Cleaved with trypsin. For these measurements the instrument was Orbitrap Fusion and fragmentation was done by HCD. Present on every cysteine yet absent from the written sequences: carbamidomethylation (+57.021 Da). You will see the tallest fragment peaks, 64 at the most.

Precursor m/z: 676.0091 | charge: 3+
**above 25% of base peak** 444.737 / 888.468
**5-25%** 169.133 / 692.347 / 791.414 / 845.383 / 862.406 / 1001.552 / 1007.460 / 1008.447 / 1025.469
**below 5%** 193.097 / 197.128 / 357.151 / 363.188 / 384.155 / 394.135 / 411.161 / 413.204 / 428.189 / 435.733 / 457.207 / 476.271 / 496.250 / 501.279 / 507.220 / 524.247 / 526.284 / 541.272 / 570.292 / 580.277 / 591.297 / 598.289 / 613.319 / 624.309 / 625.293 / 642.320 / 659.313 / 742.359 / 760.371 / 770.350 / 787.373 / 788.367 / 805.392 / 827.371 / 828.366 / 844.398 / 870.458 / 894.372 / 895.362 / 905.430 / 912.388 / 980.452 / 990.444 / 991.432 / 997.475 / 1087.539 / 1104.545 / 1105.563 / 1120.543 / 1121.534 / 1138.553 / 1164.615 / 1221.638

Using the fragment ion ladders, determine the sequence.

In neutral form, the 3+ precursor at m/z 676.0091 has a mass of 2025.005 Da.

The y series goes from the C-terminus, and its starting value is water plus a proton (19.018):
y(n) 363.188: +344.170 = a gap that this step does not resolve
y(n) 476.271: +113.083 = L/I
y(n) 591.297: +115.026 = D
y(n) 692.347: +101.050 = T
y(n) 791.414: +99.067 = V
y(n) 888.468: +97.054 = P
y(n) 1001.552: +113.084 = L/I
y(n) 1164.615: +163.063 = Y
y(n) 1221.638: +57.023 = G
Delta mass, final y ion to intact peptide (MH+): 804.37 = a gap that this step does not resolve

b series, read from the N-terminus, starting from a proton (1.007):
b(n) 357.151: +356.144 = a gap that this step does not resolve
b(n) 428.189: +71.038 = A
b(n) 541.272: +113.083 = L/I
b(n) 642.320: +101.048 = T
b(n) 862.406: +220.086 = a gap consistent with G + Y
b(n) 1025.469: +163.063 = Y
b(n) 1138.553: +113.084 = L/I

From b 642.320, y 1221.638 and the neutral mass: 163.06 = Y

Combined: [356.144 Da]ALTYGYLPVTDL[344.170 Da]. These steps give only the mass of each gap. Each L may be isoleucine.

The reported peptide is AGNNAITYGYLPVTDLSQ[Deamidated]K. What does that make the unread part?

- AGNN: calculated 356.144, observed 356.144
- SQ[Deamidated]K: calculated 344.170, observed 344.170
Its calculated mass is 2025.005 Da, and the precursor gives 2025.005.

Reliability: strong, 95%
Matched peaks: 363.188 [y3], 476.271 [y4], 591.297 [y5], 692.347 [y6], 791.414 [y7], 888.468 [y8], 444.737 [y8^2], 1001.552 [y9], 501.279 [y9^2], 1164.615 [y10], 1221.638 [y11], 357.151 [b4], 428.189 [b5], 541.272 [b6], 642.320 [b7], 862.406 [b9], 1025.469 [b10], 1138.553 [b11], 870.458 [y8-18], 435.733 [y8-18^2], 411.161 [b5-17], 524.247 [b6-17], 624.309 [b7-18], 625.293 [b7-17], 787.373 [b8-18], 844.398 [b9-18], 845.383 [b9-17], 1007.460 [b10-18], 1008.447 [b10-17], 1120.543 [b11-18], 1121.534 [b11-17], 997.475 [a10], 169.133 [int. PV-28], 197.128 [int. PV], 384.155 [int. YGY], 413.204 [int. PVTD], 526.284 [int. PVTDL], 613.319 [int. PVTDLS]